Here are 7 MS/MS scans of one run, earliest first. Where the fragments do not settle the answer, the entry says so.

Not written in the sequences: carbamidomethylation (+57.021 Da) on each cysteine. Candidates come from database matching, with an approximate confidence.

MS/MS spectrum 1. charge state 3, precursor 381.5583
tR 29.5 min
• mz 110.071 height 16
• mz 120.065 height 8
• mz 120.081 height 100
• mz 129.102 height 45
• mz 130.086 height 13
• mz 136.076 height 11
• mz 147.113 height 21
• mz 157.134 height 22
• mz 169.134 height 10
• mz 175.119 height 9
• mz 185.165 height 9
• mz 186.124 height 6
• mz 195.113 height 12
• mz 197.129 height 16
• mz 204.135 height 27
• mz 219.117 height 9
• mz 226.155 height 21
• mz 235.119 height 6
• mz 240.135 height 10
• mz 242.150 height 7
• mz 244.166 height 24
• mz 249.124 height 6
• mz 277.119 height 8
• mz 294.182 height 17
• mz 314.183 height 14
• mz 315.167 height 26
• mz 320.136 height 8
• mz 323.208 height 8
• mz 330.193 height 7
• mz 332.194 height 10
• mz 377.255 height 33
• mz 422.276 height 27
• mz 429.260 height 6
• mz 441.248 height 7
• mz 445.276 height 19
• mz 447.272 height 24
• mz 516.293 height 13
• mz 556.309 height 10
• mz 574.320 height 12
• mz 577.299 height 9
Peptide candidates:
#1 KPPVFELQGK: confident, 99%
Calculated monoisotopic mass: 1141.6495 Da
Explained intensity: 66%
Peaks accounted for:
• mz 110.071 height 16 annotation n/a
• mz 120.065 height 8 annotation n/a
• mz 120.081 height 100 annotation imm. F
• mz 129.102 height 45 annotation y1-H2O
• mz 130.086 height 13 annotation y1-NH3
• mz 136.076 height 11 annotation n/a
• mz 147.113 height 21 annotation y1
• mz 157.134 height 22 annotation n/a
• mz 169.134 height 10 annotation int(PV-CO)
• mz 175.119 height 9 annotation n/a
• mz 185.165 height 9 annotation n/a
• mz 186.124 height 6 annotation y2-H2O
• mz 195.113 height 12 annotation int(PP)
• mz 197.129 height 16 annotation int(PV)
• mz 204.135 height 27 annotation y2
• mz 219.117 height 9 annotation n/a
• mz 226.155 height 21 annotation b2
• mz 235.119 height 6 annotation n/a
• mz 240.135 height 10 annotation n/a
• mz 242.150 height 7 annotation int(LQ)
• mz 244.166 height 24 annotation n/a
• mz 249.124 height 6 annotation int(FE-CO)
• mz 277.119 height 8 annotation int(FE)
• mz 294.182 height 17 annotation int(PPV)
• mz 314.183 height 14 annotation y3-H2O
• mz 315.167 height 26 annotation y3-NH3
• mz 320.136 height 8 annotation n/a
• mz 323.208 height 8 annotation b3
• mz 330.193 height 7 annotation n/a
• mz 332.194 height 10 annotation y3
• mz 377.255 height 33 annotation n/a
• mz 422.276 height 27 annotation b4
• mz 429.260 height 6 annotation n/a
• mz 441.248 height 7 annotation int(PPVF)
• mz 445.276 height 19 annotation y4
• mz 447.272 height 24 annotation n/a
• mz 516.293 height 13 annotation n/a
• mz 556.309 height 10 annotation y5-H2O
• mz 574.320 height 12 annotation y5
• mz 577.299 height 9 annotation n/a

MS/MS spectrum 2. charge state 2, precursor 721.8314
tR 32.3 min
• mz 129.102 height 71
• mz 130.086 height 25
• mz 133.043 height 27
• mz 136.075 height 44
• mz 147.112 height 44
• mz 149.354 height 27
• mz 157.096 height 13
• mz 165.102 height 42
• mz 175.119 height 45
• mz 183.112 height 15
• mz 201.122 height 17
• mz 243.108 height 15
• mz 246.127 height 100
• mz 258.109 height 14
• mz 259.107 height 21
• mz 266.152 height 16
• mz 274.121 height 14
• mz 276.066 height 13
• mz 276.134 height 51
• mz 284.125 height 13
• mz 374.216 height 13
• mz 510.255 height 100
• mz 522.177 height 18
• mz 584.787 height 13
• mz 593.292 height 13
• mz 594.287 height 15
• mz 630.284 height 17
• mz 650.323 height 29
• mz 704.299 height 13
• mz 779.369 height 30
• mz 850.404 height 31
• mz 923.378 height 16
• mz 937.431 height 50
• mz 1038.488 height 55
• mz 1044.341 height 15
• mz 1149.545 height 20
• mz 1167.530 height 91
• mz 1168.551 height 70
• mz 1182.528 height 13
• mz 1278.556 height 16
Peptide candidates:
#1 FQETSAEFEQAR: confident, 99%
Calculated monoisotopic mass: 1441.6474 Da
Explained intensity: 35%
Peaks accounted for:
• mz 129.102 height 71 annotation n/a
• mz 130.086 height 25 annotation n/a
• mz 133.043 height 27 annotation n/a
• mz 136.075 height 44 annotation n/a
• mz 147.112 height 44 annotation n/a
• mz 149.354 height 27 annotation n/a
• mz 157.096 height 13 annotation n/a
• mz 165.102 height 42 annotation n/a
• mz 175.119 height 45 annotation y1
• mz 183.112 height 15 annotation n/a
• mz 201.122 height 17 annotation n/a
• mz 243.108 height 15 annotation n/a
• mz 246.127 height 100 annotation n/a
• mz 258.109 height 14 annotation n/a
• mz 259.107 height 21 annotation b2-NH3
• mz 266.152 height 16 annotation n/a
• mz 274.121 height 14 annotation n/a
• mz 276.066 height 13 annotation n/a
• mz 276.134 height 51 annotation b2
• mz 284.125 height 13 annotation n/a
• mz 374.216 height 13 annotation y3
• mz 510.255 height 100 annotation n/a
• mz 522.177 height 18 annotation n/a
• mz 584.787 height 13 annotation n/a
• mz 593.292 height 13 annotation n/a
• mz 594.287 height 15 annotation n/a
• mz 630.284 height 17 annotation n/a
• mz 650.323 height 29 annotation y5
• mz 704.299 height 13 annotation n/a
• mz 779.369 height 30 annotation y6
• mz 850.404 height 31 annotation y7
• mz 923.378 height 16 annotation b8-NH3
• mz 937.431 height 50 annotation y8
• mz 1038.488 height 55 annotation y9
• mz 1044.341 height 15 annotation n/a
• mz 1149.545 height 20 annotation n/a
• mz 1167.530 height 91 annotation y10
• mz 1168.551 height 70 annotation n/a
• mz 1182.528 height 13 annotation n/a
• mz 1278.556 height 16 annotation y11-NH3

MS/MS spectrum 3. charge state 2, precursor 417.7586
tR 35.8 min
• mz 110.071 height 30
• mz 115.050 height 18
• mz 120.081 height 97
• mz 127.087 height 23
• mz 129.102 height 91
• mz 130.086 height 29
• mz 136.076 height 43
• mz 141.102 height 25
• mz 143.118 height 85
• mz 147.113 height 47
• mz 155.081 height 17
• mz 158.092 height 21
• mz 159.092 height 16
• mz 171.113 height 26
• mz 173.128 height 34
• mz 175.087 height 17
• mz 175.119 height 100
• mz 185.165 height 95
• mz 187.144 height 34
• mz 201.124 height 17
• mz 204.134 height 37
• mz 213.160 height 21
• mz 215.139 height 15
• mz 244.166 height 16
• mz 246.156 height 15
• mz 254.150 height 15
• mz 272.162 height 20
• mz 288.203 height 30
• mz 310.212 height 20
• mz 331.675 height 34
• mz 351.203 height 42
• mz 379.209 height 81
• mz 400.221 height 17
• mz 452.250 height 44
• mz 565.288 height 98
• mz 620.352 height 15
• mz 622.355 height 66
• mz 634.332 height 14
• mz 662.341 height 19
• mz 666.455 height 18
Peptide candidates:
#1 VIAVTFGK: probable, 85%
Calculated monoisotopic mass: 833.5011 Da
Explained intensity: 40%
Peaks accounted for:
• mz 110.071 height 30 annotation n/a
• mz 115.050 height 18 annotation n/a
• mz 120.081 height 97 annotation imm. F
• mz 127.087 height 23 annotation n/a
• mz 129.102 height 91 annotation y1-H2O
• mz 130.086 height 29 annotation y1-NH3
• mz 136.076 height 43 annotation n/a
• mz 141.102 height 25 annotation n/a
• mz 143.118 height 85 annotation n/a
• mz 147.113 height 47 annotation y1
• mz 155.081 height 17 annotation n/a
• mz 158.092 height 21 annotation n/a
• mz 159.092 height 16 annotation n/a
• mz 171.113 height 26 annotation n/a
• mz 173.128 height 34 annotation n/a
• mz 175.087 height 17 annotation n/a
• mz 175.119 height 100 annotation n/a
• mz 185.165 height 95 annotation a2
• mz 187.144 height 34 annotation n/a
• mz 201.124 height 17 annotation n/a
• mz 204.134 height 37 annotation y2
• mz 213.160 height 21 annotation b2
• mz 215.139 height 15 annotation n/a
• mz 244.166 height 16 annotation n/a
• mz 246.156 height 15 annotation n/a
• mz 254.150 height 15 annotation int(AVT-H2O)
• mz 272.162 height 20 annotation int(AVT)
• mz 288.203 height 30 annotation n/a
• mz 310.212 height 20 annotation n/a
• mz 331.675 height 34 annotation n/a
• mz 351.203 height 42 annotation y3
• mz 379.209 height 81 annotation n/a
• mz 400.221 height 17 annotation n/a
• mz 452.250 height 44 annotation y4
• mz 565.288 height 98 annotation n/a
• mz 620.352 height 15 annotation n/a
• mz 622.355 height 66 annotation y6
• mz 634.332 height 14 annotation n/a
• mz 662.341 height 19 annotation n/a
• mz 666.455 height 18 annotation n/a

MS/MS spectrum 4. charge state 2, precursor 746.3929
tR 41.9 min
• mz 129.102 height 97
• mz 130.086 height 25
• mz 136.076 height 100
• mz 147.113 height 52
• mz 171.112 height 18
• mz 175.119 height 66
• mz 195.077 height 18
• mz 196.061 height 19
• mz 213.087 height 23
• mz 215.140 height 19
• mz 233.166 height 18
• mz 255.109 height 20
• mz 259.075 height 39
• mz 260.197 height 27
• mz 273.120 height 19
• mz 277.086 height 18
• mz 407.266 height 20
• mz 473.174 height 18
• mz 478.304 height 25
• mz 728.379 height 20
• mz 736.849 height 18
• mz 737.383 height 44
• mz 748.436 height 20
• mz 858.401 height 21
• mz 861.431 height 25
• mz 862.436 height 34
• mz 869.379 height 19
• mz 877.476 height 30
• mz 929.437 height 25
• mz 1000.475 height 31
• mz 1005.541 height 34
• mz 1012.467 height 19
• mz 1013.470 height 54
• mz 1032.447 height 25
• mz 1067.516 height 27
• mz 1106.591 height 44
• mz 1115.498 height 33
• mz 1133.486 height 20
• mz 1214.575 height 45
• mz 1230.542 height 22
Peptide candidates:
#1 QGSLTQEQAAAFLK: confident, 99%
Calculated monoisotopic mass: 1490.7729 Da
Explained intensity: 42%
Peaks accounted for:
• mz 129.102 height 97 annotation y1-H2O
• mz 130.086 height 25 annotation y1-NH3
• mz 136.076 height 100 annotation n/a
• mz 147.113 height 52 annotation y1
• mz 171.112 height 18 annotation n/a
• mz 175.119 height 66 annotation n/a
• mz 195.077 height 18 annotation n/a
• mz 196.061 height 19 annotation n/a
• mz 213.087 height 23 annotation n/a
• mz 215.140 height 19 annotation n/a
• mz 233.166 height 18 annotation n/a
• mz 255.109 height 20 annotation b3-H2O
• mz 259.075 height 39 annotation n/a
• mz 260.197 height 27 annotation y2
• mz 273.120 height 19 annotation b3
• mz 277.086 height 18 annotation n/a
• mz 407.266 height 20 annotation y3
• mz 473.174 height 18 annotation n/a
• mz 478.304 height 25 annotation y4
• mz 728.379 height 20 annotation n/a
• mz 736.849 height 18 annotation n/a
• mz 737.383 height 44 annotation p-H2O 2+
• mz 748.436 height 20 annotation y7
• mz 858.401 height 21 annotation n/a
• mz 861.431 height 25 annotation n/a
• mz 862.436 height 34 annotation n/a
• mz 869.379 height 19 annotation n/a
• mz 877.476 height 30 annotation y8
• mz 929.437 height 25 annotation n/a
• mz 1000.475 height 31 annotation n/a
• mz 1005.541 height 34 annotation y9
• mz 1012.467 height 19 annotation n/a
• mz 1013.470 height 54 annotation n/a
• mz 1032.447 height 25 annotation n/a
• mz 1067.516 height 27 annotation b11-H2O
• mz 1106.591 height 44 annotation y10
• mz 1115.498 height 33 annotation n/a
• mz 1133.486 height 20 annotation n/a
• mz 1214.575 height 45 annotation b12-H2O
• mz 1230.542 height 22 annotation n/a

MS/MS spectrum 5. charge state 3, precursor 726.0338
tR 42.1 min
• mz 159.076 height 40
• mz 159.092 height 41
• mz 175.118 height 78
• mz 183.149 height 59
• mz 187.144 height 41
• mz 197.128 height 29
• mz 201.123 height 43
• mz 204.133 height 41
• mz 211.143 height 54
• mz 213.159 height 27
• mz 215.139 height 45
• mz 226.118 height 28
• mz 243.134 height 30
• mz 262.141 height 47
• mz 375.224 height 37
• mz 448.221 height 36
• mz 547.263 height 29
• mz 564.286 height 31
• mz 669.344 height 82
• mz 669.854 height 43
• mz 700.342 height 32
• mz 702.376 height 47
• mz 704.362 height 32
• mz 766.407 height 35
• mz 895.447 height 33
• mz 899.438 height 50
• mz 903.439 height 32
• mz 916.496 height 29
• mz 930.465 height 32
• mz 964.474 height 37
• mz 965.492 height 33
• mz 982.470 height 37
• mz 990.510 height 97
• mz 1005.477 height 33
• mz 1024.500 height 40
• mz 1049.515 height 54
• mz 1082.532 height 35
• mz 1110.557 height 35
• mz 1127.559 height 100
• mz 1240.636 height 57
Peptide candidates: unassigned

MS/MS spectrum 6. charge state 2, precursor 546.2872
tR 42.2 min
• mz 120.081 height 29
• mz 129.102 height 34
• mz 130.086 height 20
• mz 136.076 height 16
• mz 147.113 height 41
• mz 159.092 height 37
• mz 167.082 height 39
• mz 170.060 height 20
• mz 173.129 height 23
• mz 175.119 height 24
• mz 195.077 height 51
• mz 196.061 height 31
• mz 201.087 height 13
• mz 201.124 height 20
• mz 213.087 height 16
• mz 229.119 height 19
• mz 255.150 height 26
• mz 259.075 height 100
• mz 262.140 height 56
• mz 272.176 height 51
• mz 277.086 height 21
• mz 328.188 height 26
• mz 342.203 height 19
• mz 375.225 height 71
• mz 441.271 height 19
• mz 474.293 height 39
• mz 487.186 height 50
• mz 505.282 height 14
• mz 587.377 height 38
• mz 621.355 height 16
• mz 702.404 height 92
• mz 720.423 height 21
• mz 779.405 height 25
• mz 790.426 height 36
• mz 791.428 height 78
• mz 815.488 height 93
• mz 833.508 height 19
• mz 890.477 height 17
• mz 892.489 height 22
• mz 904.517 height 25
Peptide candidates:
#1 EM[Oxidation]IDLVLDK: confident, 99%
Calculated monoisotopic mass: 1090.5580 Da
Explained intensity: 55%
Peaks accounted for:
• mz 120.081 height 29 annotation n/a
• mz 129.102 height 34 annotation y1-H2O
• mz 130.086 height 20 annotation y1-NH3
• mz 136.076 height 16 annotation n/a
• mz 147.113 height 41 annotation y1
• mz 159.092 height 37 annotation n/a
• mz 167.082 height 39 annotation n/a
• mz 170.060 height 20 annotation n/a
• mz 173.129 height 23 annotation n/a
• mz 175.119 height 24 annotation n/a
• mz 195.077 height 51 annotation n/a
• mz 196.061 height 31 annotation n/a
• mz 201.087 height 13 annotation n/a
• mz 201.124 height 20 annotation int(ID-CO)
• mz 213.087 height 16 annotation b2-CH4SO
• mz 229.119 height 19 annotation int(ID)
• mz 255.150 height 26 annotation n/a
• mz 259.075 height 100 annotation b2-H2O
• mz 262.140 height 56 annotation y2
• mz 272.176 height 51 annotation n/a
• mz 277.086 height 21 annotation b2
• mz 328.188 height 26 annotation int(DLV)
• mz 342.203 height 19 annotation int(IDL)
• mz 375.225 height 71 annotation y3
• mz 441.271 height 19 annotation int(IDLV)
• mz 474.293 height 39 annotation y4
• mz 487.186 height 50 annotation b4-H2O
• mz 505.282 height 14 annotation n/a
• mz 587.377 height 38 annotation y5
• mz 621.355 height 16 annotation n/a
• mz 702.404 height 92 annotation y6
• mz 720.423 height 21 annotation n/a
• mz 779.405 height 25 annotation n/a
• mz 790.426 height 36 annotation n/a
• mz 791.428 height 78 annotation n/a
• mz 815.488 height 93 annotation y7
• mz 833.508 height 19 annotation n/a
• mz 890.477 height 17 annotation n/a
• mz 892.489 height 22 annotation n/a
• mz 904.517 height 25 annotation n/a

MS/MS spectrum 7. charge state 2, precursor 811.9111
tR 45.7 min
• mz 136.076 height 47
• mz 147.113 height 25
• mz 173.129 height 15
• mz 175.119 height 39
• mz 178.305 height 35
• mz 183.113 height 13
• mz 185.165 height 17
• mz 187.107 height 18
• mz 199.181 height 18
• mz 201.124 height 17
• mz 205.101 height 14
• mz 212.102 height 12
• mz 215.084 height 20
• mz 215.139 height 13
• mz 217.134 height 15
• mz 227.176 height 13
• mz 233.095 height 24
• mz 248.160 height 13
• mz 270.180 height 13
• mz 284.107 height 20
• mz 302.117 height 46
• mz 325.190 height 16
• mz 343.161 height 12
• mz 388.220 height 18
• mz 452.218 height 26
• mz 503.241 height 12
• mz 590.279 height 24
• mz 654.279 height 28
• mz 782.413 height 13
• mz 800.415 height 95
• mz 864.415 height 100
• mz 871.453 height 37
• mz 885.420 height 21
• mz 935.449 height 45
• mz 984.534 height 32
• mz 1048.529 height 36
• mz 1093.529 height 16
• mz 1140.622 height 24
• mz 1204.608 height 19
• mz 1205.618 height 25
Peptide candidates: unidentified

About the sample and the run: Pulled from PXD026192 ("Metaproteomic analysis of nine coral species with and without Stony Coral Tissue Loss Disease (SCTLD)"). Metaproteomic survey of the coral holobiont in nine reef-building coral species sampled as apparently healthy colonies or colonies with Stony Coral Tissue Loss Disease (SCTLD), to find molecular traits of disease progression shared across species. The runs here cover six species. Sample conditions: organism: Meandrina meandrites; material: coral nubbin (tissue with skeleton). Cleavage enzyme: trypsin. The spectra were recorded on Orbitrap Fusion Lumos.